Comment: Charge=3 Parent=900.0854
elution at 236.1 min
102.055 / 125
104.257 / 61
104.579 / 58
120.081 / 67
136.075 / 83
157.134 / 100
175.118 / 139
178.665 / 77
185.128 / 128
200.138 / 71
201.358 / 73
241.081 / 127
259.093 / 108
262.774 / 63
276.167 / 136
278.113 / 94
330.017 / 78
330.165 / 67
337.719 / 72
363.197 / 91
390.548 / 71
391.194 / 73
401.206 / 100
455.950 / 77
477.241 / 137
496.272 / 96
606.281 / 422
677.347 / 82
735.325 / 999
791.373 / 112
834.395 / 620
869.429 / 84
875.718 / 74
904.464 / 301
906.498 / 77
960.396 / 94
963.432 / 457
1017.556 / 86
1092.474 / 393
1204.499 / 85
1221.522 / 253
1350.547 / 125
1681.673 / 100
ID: ALDTLYNIISNEEEEEVEENSTR picked at isotope +1, probability 0.70; else ALDTLYNIISN(deam)EEEEEVEENSTR, probability 0.20
Protein: General vesicular transport factor p115 (USO1, O60763)
Location: 82-104
Organism: Homo sapiens
Measured neutral mass: 2697.234 Da (M+1 peak)
Matched peaks, assuming the first:
y6 735.325
y7 834.395
y8 963.432
y5 606.281
y9 1092.474
b8 904.464
y10 1221.522
y1 175.118
y4 477.241
y2 276.167
b2 185.128
EE-H2O internal 241.081
immonium E 102.055
y11 1350.547
EE internal 259.093
a2 157.134
b4 401.206
b5-H2O 496.272
YN internal 278.113
y3 363.197
b9 1017.556
y10-NH3 1204.499
immonium Y 136.075
b6 677.347
LYN internal 391.194
LDT internal 330.165

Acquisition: The sample originates from Homo sapiens. Fragmentation used: HCD.